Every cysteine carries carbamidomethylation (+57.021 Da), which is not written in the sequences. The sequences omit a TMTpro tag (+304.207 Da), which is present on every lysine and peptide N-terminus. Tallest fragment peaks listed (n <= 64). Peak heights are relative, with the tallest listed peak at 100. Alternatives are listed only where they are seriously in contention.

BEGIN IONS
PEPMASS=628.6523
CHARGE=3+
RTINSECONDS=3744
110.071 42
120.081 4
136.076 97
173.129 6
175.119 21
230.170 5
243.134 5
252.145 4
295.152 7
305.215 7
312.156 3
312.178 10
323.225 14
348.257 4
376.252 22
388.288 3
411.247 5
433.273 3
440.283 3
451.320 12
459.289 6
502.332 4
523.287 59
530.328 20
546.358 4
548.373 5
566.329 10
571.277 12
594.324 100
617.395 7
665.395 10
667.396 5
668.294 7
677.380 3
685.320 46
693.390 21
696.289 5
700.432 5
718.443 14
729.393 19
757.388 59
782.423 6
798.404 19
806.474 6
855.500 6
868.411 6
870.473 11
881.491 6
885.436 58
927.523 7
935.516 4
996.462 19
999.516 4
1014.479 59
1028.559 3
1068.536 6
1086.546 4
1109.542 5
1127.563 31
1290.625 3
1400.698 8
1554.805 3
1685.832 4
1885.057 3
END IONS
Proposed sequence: AM(+15.99)AYLESINCVHR, probability 0.99
PTMs: oxidation on M2; Theoretical neutral mass: 1882.9354 Da; Share of listed intensity explained: 83%; From protein: Protein-tyrosine kinase 2-beta (Ptk2b, P70600); Residues: 536-548; Species: Rattus norvegicus; Neutral mass: 1882.935 Da; Order not fixed by the main ion series: none
Labelled peaks:
ion	m/z
immonium H	110.07
immonium Y	136.08
y1	175.12
int LE	243.13
y2-NH3	295.15
whole tag	305.22
y2	312.18
a1	348.26
b1	376.25
y3	411.25
b2-CH4SO	459.29
b2	523.29
b3-CH4SO	530.33
a3	566.33
y4	571.28
b3	594.32
y5-NH3	668.29
y5	685.32
b4-CH4SO	693.39
a4	729.39
b4	757.39
y6	798.40
b5-CH4SO	806.47
y7-NH3	868.41
b5	870.47
y7	885.44
b6-CH4SO	935.52
y8-H2O	996.46
b6	999.52
y8	1014.48
b7-H2O	1068.54
b7	1086.55
y9-H2O	1109.54
y9	1127.56
y10	1290.63
Probably co-isolated: AGIATHFVDSEK [z=3] - b2 433.27, y1 451.32, b3 546.36, b4 617.40, y3 667.40, b5 718.44, y4 782.42, b6 855.50, y5 881.49, y6 1028.56

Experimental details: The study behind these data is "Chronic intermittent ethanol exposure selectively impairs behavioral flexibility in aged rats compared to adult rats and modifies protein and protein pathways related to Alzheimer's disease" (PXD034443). Sampled organism(s): Rattus norvegicus. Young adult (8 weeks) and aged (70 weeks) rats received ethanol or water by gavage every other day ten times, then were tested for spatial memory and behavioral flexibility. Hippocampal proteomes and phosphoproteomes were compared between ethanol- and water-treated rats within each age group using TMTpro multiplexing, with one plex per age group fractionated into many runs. Experimental condition: material: hippocampus; time: young adult (8 weeks old at start); tmt mix: ethanol gavage and water gavage rats; fraction: 3. Protein digestion was performed with trypsin. Spectra were acquired on Q Exactive HF.